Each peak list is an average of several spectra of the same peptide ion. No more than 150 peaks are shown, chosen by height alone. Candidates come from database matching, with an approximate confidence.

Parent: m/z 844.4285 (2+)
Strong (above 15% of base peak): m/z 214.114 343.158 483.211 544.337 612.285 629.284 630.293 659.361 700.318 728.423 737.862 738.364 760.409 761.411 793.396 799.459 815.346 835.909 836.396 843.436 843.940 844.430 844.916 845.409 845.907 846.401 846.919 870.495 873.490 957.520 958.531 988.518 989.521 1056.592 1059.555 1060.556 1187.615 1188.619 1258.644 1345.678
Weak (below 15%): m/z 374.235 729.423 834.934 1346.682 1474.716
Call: NVESAQADITDGLNIK
Estimated probability: 0.99
Alternative assignments: nothing close
Molecular formula: C70H118N20O28
Calculated mass: 1686.8424 Da
Share of listed intensity explained: 50%
Backbone bonds with an ion: 11 of 15
Assigned peaks: y3 (374.235) | y5 (544.337) | y6 (659.361) | y7 (760.409) | y8 (873.490) | y9 (988.518) | y10 (1059.555) | y11 (1187.615) | y12 (1258.644) | y13 (1345.678) | y14 (1474.716) | y14^2 (737.862) | b2 (214.114) | b3 (343.158) | b6 (629.284) | b7 (700.318) | b8 (815.346) | b5-H2O (483.211) | parent-NH3^2 (835.909) | b6 isotope (630.293) | y14^2 isotope (738.364) | y7 isotope (761.411) | parent-NH3^2 isotope (836.396) | y9 isotope (989.521) | y10 isotope (1060.556) | y11 isotope (1188.619) | y13 isotope (1346.682)

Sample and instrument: The sample comes from Zea mays. Precursors were fragmented using CID.